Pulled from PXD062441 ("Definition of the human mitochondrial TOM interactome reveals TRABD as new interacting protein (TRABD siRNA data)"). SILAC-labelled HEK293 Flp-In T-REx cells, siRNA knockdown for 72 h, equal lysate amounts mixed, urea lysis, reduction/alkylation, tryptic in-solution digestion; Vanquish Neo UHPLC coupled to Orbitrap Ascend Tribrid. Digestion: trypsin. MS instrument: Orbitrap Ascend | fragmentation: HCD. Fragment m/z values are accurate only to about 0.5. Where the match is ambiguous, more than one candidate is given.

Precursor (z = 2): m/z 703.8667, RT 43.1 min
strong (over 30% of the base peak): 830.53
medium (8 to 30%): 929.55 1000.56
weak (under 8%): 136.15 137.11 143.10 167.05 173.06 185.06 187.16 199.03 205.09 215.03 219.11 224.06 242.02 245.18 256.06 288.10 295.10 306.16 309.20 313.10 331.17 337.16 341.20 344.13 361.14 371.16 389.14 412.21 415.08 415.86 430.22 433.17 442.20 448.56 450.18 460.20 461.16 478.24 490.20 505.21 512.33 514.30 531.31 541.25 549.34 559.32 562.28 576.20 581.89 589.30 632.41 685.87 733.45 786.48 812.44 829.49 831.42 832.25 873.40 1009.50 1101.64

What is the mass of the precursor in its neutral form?
1405.719 Da, where the mass equals 2 times (m/z − 1.00728).

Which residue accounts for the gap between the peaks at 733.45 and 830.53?
Spacing 97.08 -> proline (P), residue mass 97.05.

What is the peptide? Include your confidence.
FGTTAVPTYQVGR(+10.01)
Conf.: 0.99

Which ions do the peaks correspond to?
Y immonium (136.15); y1-18 (167.05); y1 (185.06); b3-18 (288.10); y3 (341.20); b4-18 (389.14); y7^2 (415.86); b5-18 (460.20); b5-18 13C (461.16); b5 (478.24); b6-18 (559.32); y5 (632.41); y6 (733.45); y7-18 (812.44); y7 (830.53); y7 13C (831.42); y8 (929.55); y9 (1000.56); y10 (1101.64)